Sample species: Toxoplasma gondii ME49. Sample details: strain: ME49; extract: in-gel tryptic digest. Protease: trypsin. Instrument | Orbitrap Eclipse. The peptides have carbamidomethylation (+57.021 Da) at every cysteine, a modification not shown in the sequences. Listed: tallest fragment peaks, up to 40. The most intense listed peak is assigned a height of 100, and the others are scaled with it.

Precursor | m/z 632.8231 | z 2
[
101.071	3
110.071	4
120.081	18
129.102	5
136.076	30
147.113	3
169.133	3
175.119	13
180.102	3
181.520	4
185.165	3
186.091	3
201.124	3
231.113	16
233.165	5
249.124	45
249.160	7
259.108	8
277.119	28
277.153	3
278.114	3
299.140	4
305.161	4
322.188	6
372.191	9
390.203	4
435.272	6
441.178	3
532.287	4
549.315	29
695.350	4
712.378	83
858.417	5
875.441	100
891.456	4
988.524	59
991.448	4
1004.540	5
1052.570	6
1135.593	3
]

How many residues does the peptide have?
Number of residues: 9.

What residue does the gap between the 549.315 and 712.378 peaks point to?
The gap is 163.063, which matches tyrosine (Y), residue mass 163.063.

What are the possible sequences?
EFLYYNLFR
Assignment confidence: 99%
Other candidates: none

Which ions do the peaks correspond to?
120.08 immonium F, 136.08 immonium Y, 175.12 y1, 249.12 a2, 249.16 internal LY-28, 259.11 b2-18, 277.12 b2, 277.15 internal LY, 278.11 internal YN, 305.16 y2-17, 322.19 y2, 372.19 b3-18, 390.20 b3, 435.27 y3, 441.18 internal YYN, 532.29 y4-17, 549.32 y4, 695.35 y5-17, 712.38 y5, 858.42 y6-17, 875.44 y6, 988.52 y7, 1135.59 y8

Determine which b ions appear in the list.
b2 and b3.

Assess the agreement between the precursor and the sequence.
The expected m/z is 632.8217, making the error +2.2 ppm.